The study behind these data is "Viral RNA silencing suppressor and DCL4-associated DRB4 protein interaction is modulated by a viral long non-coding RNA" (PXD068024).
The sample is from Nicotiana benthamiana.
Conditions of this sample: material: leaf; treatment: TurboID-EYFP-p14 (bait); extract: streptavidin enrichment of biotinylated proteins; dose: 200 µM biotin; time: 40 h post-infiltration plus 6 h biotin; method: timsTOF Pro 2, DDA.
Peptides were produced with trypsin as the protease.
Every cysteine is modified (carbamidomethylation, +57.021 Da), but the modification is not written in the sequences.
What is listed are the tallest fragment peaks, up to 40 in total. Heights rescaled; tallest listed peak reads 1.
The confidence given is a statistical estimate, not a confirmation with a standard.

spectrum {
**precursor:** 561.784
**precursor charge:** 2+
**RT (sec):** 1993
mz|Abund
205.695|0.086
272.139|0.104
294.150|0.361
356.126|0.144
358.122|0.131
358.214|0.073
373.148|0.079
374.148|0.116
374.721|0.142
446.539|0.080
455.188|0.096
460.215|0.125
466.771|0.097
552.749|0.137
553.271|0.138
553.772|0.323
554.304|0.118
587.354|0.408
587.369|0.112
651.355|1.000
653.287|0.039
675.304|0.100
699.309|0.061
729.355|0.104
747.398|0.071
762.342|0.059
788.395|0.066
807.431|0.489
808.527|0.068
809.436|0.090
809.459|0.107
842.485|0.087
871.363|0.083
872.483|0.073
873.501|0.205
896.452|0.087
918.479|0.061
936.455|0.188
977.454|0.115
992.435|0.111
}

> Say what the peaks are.
294.15 y(2)
554.30 y(4)
651.36 y(5)
807.43 y(7)
373.15 b(3)
587.35 y(5)-CH4SO
918.48 y(8)-H2O
553.27 precursor-NH3++
358.21 int PFI

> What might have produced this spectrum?
WEGVPFIM[Oxidation]K, almost certain, 99%